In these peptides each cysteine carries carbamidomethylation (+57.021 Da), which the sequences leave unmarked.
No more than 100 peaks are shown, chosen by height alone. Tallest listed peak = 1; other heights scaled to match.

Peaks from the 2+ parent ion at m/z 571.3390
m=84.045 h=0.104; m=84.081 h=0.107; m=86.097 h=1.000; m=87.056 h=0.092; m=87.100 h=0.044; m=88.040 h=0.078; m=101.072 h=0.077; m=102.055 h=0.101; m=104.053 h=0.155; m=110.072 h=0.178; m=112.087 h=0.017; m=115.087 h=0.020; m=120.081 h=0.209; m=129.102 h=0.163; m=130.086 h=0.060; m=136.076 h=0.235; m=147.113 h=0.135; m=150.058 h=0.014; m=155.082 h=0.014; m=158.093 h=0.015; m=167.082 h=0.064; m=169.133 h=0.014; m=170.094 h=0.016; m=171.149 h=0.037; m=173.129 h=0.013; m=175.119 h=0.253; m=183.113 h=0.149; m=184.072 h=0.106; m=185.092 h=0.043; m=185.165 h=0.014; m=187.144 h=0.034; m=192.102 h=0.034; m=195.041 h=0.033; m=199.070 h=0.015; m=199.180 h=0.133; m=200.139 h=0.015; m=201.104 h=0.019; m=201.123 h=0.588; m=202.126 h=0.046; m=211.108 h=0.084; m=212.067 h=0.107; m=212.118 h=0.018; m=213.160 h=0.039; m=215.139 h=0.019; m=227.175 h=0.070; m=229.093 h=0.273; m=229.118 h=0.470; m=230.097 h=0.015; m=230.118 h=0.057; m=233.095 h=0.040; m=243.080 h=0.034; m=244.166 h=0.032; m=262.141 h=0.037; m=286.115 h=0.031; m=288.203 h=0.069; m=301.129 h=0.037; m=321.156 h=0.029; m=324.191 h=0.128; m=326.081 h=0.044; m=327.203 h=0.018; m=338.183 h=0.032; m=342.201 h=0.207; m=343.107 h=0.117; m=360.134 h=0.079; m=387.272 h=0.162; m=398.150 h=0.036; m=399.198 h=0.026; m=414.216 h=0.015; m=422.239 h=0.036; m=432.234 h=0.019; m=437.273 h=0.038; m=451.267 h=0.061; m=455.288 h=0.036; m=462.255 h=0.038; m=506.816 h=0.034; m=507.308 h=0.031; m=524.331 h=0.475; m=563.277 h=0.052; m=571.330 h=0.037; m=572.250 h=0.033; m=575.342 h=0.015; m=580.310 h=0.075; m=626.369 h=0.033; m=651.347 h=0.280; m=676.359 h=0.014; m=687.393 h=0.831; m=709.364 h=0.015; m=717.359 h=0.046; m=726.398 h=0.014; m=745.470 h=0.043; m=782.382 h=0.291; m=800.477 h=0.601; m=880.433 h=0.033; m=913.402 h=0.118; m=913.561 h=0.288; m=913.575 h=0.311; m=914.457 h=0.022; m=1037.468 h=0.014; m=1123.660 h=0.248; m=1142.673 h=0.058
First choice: EVLLYHVIR, 99%
PTMs: none
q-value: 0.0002
Protein's organism: Nematostella vectensis
Observed mass: 1140.663 Da
Fragment assignments:
84.045: imm E-H2O
86.097: imm L/I
87.100: imm L/I isotope
102.055: a1+
110.072: imm H
112.087: imm R-NH3
136.076: imm Y
158.093: y1-NH3+
175.119: y1+
185.165: VL-CO internal
199.180: LL-CO internal
201.123: a2+
202.126: a2+ isotope
211.108: b2-H2O+
213.160: VL internal
227.175: LL internal
229.118: b2+
288.203: y2+
301.129: YH internal
324.191: b3-H2O+
342.201: b3+
387.272: y3+
414.216: LYH internal
437.273: b4-H2O+
455.288: b4+
506.816: y8++
507.308: y4-NH3+
524.331: y4+
687.393: y5+
800.477: y6+
913.561: y7+

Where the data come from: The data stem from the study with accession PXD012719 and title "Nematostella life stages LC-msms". The sample originates from Nematostella vectensis. The proteins were cleaved with trypsin. Data were collected on Q Exactive. Fragment m/z values are singly charged equivalents where a charge could be assigned, and as recorded otherwise.